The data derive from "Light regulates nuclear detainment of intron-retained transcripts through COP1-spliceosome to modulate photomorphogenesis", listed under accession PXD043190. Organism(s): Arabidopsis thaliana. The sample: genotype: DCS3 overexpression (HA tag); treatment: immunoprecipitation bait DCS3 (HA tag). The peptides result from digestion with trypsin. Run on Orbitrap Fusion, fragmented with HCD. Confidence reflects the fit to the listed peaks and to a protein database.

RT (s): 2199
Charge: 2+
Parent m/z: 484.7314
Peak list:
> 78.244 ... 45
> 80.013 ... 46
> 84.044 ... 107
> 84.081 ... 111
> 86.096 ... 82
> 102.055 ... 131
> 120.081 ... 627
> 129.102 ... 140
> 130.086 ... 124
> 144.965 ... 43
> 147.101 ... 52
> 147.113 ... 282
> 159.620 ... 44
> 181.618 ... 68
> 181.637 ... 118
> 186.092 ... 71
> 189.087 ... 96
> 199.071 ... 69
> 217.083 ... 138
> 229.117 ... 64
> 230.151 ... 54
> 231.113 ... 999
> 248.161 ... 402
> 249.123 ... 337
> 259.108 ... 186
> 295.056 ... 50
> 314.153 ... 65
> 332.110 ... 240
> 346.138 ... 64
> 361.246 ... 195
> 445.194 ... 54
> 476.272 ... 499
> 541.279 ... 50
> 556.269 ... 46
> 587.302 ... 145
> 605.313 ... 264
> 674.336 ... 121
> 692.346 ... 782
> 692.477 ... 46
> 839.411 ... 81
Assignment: EFSEDLTK
Est. probability: 99%
Molecular formula: C42H65N9O17 | Calculated mass: 967.4498 Da | Share of listed intensity explained: 76% | Cleavages seen: 7 of 7 | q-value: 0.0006 | Observed mass: 967.448 Da
Peak annotations:
692.35,y6
120.08,imm F
476.27,y4
248.16,y2
249.12,a2
147.11,y1
605.31,y5
332.11,internal SED
361.25,y3
259.11,b2-H2O
587.30,y5-H2O
129.10,y1-H2O
217.08,internal SE
102.06,a1
130.09,y1-NH3
674.34,y6-H2O
84.08,imm K-NH3
84.04,imm E-H2O
189.09,internal SE-CO
86.10,imm L/I
839.41,y7
199.07,internal SE-H2O
346.14,b3-H2O
229.12,internal DL
230.15,y2-H2O
445.19,internal SEDL